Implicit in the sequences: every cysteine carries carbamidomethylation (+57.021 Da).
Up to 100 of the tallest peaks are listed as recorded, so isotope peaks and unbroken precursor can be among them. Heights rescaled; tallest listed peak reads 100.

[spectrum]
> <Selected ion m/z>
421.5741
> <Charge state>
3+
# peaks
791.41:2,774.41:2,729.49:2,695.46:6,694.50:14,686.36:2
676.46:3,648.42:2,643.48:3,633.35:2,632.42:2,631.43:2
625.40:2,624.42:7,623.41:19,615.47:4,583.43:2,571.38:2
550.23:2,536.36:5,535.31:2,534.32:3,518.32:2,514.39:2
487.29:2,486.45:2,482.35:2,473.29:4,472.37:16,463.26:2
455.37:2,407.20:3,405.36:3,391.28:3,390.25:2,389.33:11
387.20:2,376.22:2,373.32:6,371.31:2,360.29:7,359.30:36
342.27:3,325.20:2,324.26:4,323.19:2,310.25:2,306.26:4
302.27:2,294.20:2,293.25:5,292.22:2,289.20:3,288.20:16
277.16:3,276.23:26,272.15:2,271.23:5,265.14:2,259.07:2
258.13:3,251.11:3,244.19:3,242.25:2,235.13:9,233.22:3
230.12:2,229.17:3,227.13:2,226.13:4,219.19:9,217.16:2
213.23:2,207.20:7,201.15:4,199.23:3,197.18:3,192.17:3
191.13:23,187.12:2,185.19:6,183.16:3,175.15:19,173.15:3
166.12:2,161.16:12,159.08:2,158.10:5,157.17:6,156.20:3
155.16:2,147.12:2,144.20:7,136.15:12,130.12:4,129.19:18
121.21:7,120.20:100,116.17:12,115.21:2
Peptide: LKYENE(me)LALR
ID confidence: probable, 90%
Modifications: methylation on E6; Calculated mass: 1261.7030 Da; Mass error: -2.0 ppm; Precursor neutral mass: 1261.700 Da; Order not shown by the fragments: L1-K2
What each peak is:
imm Y: 136.15
y1: 175.15
b2: 242.25
y2: 288.20
y3: 359.30
y3+i: 360.29
b3: 405.36
y4: 472.37
y4+i: 473.29
b4: 534.32
y5: 615.47
y6: 729.49

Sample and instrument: The specimen is from Homo sapiens. Protein digestion was performed with trypsin. Fragments were measured at unit resolution, so match them within 0.5 m/z.